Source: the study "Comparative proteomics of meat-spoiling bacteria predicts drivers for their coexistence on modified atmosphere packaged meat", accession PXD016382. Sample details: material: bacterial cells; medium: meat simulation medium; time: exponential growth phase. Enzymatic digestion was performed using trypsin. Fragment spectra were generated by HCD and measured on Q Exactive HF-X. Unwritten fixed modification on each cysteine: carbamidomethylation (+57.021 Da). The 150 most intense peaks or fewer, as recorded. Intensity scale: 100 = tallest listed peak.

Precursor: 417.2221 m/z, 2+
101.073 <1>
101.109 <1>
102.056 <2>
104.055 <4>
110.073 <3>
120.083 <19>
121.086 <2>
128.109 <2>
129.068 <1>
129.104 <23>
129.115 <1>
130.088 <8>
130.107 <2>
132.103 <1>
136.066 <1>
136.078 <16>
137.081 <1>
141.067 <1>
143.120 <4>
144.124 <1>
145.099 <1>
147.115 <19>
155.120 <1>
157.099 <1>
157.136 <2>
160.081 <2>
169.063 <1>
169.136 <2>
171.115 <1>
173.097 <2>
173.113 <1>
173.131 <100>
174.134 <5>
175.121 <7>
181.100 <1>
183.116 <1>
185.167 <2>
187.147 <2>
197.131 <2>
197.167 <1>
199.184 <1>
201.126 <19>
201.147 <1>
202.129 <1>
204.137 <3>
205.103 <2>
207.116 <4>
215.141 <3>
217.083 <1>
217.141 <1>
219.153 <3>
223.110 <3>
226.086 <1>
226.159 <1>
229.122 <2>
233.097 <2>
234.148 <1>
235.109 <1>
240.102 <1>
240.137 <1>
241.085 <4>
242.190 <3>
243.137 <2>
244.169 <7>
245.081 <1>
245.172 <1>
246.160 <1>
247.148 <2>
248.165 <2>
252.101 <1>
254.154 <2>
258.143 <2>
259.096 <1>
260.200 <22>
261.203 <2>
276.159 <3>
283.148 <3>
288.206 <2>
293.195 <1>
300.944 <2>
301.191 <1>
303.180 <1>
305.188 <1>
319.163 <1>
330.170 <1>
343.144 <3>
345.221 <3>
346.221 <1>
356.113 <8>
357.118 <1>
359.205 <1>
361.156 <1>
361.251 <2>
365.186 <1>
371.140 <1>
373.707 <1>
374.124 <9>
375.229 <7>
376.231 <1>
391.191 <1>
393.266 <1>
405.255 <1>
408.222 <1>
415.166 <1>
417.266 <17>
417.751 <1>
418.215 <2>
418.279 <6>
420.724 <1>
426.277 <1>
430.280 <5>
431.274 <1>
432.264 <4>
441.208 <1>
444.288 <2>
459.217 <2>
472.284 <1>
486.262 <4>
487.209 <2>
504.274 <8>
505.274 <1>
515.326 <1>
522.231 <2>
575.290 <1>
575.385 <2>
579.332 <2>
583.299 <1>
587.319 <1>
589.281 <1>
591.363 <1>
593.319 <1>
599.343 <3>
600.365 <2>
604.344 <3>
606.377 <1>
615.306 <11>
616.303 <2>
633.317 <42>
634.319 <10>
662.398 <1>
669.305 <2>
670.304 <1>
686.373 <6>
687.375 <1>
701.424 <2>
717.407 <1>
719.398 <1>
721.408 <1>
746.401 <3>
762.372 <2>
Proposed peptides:
1. SLEEDLK: 0.99
PTMs: none
Theoretical neutral mass: 832.4178 Da
Precursor error: +14.2 ppm
Matched intensity: 57%
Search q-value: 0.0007
Order not shown by the fragments: none
Peak labels:
ion	m/z
a2	173.131
y5	633.317
y1-H2O	129.104
y2	260.200
y1	147.115
b2	201.126
y5-H2O	615.306
y5 M+1	634.319
int EED	374.124
y1-NH3	130.088
int EED-H2O	356.113
y4	504.274
y3	375.229
a2 M+1	174.134
int EE-H2O	241.085
y4-H2O	486.262
y6	746.401
int LE-CO	215.141
y2-H2O	242.190
Imm-E	102.056
int LE	243.137
b4	459.217
y1-H2O M+1	130.107
int LEED	487.209
y2 M+1	261.203
int DL	229.122
b2-H2O	183.116
b2 M+1	202.129
y6(2+)	373.707
b4-H2O	441.208
Imm-K	101.109
b3	330.170
int EE	259.096
int ED-CO	217.083
y3 M+1	376.231
int ED	245.081
int EED-H2O M+1	357.118
y4 M+1	505.274